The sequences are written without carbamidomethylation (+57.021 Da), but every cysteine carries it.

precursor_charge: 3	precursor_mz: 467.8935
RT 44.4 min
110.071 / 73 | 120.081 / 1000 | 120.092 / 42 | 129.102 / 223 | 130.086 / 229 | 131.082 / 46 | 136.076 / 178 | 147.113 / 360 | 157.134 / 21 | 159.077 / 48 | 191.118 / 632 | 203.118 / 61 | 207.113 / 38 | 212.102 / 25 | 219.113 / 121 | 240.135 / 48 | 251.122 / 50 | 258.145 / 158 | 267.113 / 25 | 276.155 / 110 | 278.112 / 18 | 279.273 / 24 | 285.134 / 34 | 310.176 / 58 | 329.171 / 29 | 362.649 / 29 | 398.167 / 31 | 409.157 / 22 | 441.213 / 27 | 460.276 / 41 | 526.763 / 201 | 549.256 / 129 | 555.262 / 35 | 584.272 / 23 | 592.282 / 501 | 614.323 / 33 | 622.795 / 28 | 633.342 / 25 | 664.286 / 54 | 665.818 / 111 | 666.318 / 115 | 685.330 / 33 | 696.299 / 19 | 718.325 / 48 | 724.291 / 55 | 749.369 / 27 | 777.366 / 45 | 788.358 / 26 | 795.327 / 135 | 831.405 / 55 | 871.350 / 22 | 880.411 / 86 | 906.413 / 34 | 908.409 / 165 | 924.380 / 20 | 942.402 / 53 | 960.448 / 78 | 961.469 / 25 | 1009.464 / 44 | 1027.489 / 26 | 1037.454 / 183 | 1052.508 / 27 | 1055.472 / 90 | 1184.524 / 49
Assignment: AFMCRFEALEK (99%)
Modifications: only the fixed ones; Chemical formula: C62H96N16O17S2; Calculated monoisotopic mass: 1400.6581 Da; Explained intensity: 61%; Bond coverage: 6 of 10; Observed mass: 1400.659 Da
Identified fragments:
110.071 / 73 (unknown) | 120.081 / 1000 (imm(F)) | 120.092 / 42 (unknown) | 129.102 / 223 (y1-H2O) | 130.086 / 229 (y1-NH3) | 131.082 / 46 (unknown) | 136.076 / 178 (unknown) | 147.113 / 360 (y1) | 157.134 / 21 (unknown) | 159.077 / 48 (unknown) | 191.118 / 632 (a2) | 203.118 / 61 (unknown) | 207.113 / 38 (unknown) | 212.102 / 25 (unknown) | 219.113 / 121 (b2) | 240.135 / 48 (unknown) | 251.122 / 50 (unknown) | 258.145 / 158 (y2-H2O) | 267.113 / 25 (unknown) | 276.155 / 110 (y2) | 278.112 / 18 (unknown) | 279.273 / 24 (unknown) | 285.134 / 34 (unknown) | 310.176 / 58 (unknown) | 329.171 / 29 (unknown) | 362.649 / 29 (unknown) | 398.167 / 31 (unknown) | 409.157 / 22 (unknown) | 441.213 / 27 (unknown) | 460.276 / 41 (y4) | 526.763 / 201 (y8 2+) | 549.256 / 129 (unknown) | 555.262 / 35 (unknown) | 584.272 / 23 (unknown) | 592.282 / 501 (y9 2+) | 614.323 / 33 (unknown) | 622.795 / 28 (unknown) | 633.342 / 25 (unknown) | 664.286 / 54 (unknown) | 665.818 / 111 (y10 2+) | 666.318 / 115 (y10 2+ M+1) | 685.330 / 33 (unknown) | 696.299 / 19 (unknown) | 718.325 / 48 (unknown) | 724.291 / 55 (unknown) | 749.369 / 27 (unknown) | 777.366 / 45 (unknown) | 788.358 / 26 (unknown) | 795.327 / 135 (unknown) | 831.405 / 55 (unknown) | 871.350 / 22 (unknown) | 880.411 / 86 (unknown) | 906.413 / 34 (unknown) | 908.409 / 165 (unknown) | 924.380 / 20 (b7-H2O) | 942.402 / 53 (b7) | 960.448 / 78 (unknown) | 961.469 / 25 (unknown) | 1009.464 / 44 (unknown) | 1027.489 / 26 (unknown) | 1037.454 / 183 (unknown) | 1052.508 / 27 (unknown) | 1055.472 / 90 (unknown) | 1184.524 / 49 (unknown)

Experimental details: Species listed for the study: Homo sapiens and Mus musculus. Experimental condition: strain: C57BL/6; material: cerebellum; genotype: wild type; extract: whole tissue lysate (8 M urea); method: Orbitrap Exploris 480. Digestion enzyme: trypsin. The fragments were produced by HCD.